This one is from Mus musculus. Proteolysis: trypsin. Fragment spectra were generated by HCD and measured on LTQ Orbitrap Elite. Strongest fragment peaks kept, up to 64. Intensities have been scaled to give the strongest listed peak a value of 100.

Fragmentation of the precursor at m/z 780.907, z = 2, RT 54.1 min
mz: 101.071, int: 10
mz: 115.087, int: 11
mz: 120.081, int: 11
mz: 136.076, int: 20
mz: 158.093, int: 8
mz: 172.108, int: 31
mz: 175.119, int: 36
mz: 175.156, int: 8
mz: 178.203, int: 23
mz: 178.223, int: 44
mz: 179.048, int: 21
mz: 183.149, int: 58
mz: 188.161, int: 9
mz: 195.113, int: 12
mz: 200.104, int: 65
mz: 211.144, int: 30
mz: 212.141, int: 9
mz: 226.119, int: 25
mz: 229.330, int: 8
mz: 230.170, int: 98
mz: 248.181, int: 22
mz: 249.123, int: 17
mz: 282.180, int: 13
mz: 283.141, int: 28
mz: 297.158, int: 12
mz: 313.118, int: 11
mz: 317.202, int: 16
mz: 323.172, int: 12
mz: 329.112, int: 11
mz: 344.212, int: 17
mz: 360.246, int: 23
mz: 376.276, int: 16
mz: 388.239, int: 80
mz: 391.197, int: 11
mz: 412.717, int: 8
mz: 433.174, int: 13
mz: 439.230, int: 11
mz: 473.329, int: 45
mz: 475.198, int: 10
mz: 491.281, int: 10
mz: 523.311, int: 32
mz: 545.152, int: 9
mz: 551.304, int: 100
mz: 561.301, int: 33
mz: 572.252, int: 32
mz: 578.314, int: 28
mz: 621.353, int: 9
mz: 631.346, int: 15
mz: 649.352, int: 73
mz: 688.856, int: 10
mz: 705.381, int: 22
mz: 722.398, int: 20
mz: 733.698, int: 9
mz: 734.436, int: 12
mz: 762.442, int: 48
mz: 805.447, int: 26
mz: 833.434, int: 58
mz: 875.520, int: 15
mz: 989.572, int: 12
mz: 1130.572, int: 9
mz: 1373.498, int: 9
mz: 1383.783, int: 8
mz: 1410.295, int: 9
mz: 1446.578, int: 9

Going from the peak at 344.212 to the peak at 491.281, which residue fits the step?
Difference 147.069, in line with phenylalanine (F) (residue mass 147.068).

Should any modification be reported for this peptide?
Yes, namely a TMT 6/10/11-plex tag on the N-terminus and carbamidomethylation on C12.

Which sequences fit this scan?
{"(+229.16)-NFSAIINPPQAC(+57.02)": "secure, 99%"}

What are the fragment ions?
- y_1+, 179.048
- y_4+, 475.198
- y_5+, 572.252
- b_1+, 344.212
- b_2+, 491.281
- b_3+, 578.314
- b_4+, 649.352
- b_5+, 762.442
- b_6+, 875.520
- b_7+, 989.572
- b_4-H2O+, 631.346
- a_4+, 621.353
- immonium Q, 101.071
- immonium F, 120.081
- whole tag, 230.170

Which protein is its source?
Dihydrolipoyllysine-residue acetyltransferase component of pyruvate dehydrogenase complex, mitochondrial (Dlat, Q8BMF4), residues 570 to 581.

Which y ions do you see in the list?
y1, y4 and y5.

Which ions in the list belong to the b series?
b1, b2, b3, b4, b5, b6 and b7.